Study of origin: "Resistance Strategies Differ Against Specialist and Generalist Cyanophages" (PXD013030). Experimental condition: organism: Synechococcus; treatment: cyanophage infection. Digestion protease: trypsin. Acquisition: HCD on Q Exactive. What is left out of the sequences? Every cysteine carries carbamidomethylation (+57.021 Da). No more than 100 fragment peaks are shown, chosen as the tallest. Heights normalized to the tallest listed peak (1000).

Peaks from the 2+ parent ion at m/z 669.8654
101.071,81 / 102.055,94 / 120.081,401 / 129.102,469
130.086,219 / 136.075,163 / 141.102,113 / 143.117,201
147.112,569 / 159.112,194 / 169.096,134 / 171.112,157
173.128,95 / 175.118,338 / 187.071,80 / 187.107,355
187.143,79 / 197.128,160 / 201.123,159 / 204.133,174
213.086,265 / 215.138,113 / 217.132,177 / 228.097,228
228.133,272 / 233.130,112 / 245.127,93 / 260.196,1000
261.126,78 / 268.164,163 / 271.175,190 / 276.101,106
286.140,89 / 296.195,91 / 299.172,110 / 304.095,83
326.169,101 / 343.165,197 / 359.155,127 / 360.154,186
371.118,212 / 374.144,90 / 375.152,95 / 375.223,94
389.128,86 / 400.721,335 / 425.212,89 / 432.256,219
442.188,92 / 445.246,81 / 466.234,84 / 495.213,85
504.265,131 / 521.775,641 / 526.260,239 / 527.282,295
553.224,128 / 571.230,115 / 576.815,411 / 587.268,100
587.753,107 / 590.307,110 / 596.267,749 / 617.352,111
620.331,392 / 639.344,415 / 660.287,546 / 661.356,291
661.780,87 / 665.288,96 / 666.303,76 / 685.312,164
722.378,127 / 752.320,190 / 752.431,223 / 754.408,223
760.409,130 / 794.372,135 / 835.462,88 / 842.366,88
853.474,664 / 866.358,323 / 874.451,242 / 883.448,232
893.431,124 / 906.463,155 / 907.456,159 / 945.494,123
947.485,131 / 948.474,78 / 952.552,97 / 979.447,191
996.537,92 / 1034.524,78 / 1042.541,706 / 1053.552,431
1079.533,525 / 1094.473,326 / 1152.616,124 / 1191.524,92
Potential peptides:
1) VSVGLEHIEDIK [99%]
PTMs: none
Molecular formula: C59H99N15O20
Share of listed intensity explained: 32%
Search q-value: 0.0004
Neutral mass: 1337.716 Da
Stretches of unproven order: none
Explained peaks: 260.196 = y2 | 147.112 = y1 | 1079.533 = b10 | 129.102 = y1-H2O | 1053.552 = y9 | 576.815 = y10 2+ | 620.331 = y11 2+ | 187.107 = b2 | 527.282 = y9 2+ | 661.356 = prec-NH3 2+ | 883.448 = y7 | 754.408 = y6 | 130.086 = y1-NH3 | 159.112 = a2 | 268.164 = b3-H2O | 169.096 = b2-H2O | 504.265 = y4 | 722.378 = b7 | 1152.616 = y10 | 617.352 = y5 | 375.223 = y3 | 102.055 = immonium E | 996.537 = y8 | 835.462 = b8